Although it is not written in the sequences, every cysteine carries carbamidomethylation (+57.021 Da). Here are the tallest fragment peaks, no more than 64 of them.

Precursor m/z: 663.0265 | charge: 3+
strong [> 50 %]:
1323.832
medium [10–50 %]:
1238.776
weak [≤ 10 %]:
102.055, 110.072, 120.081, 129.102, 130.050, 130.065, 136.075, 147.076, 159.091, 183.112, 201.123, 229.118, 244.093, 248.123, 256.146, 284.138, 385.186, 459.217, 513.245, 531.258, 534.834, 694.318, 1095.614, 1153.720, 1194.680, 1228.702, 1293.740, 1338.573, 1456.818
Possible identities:
1. EVGGEALGRLLVVYPWTQ (good, 90%)
Modifications: none | Formula: C92H143N23O26 | Intensity explained: 29% | Neutral mass: 1986.058 Da
Identified fragments: 147.076 y1+; 248.123 y2+; 136.075 Y immonium; 130.050 y1-NH3+; 1194.680 b12+; 201.123 a2+; 1095.614 b11+; 513.245 y4-H2O+; 1456.818 b14+; 531.258 y4+; 385.186 int(PWT); 159.091 W immonium; 1293.740 b13+; 102.055 a1+; 694.318 y5+; 229.118 b2+; 244.093 int(GGE)

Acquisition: Species sampled: Mus musculus. The samples were not digested with a protease. These spectra were measured on Q Exactive.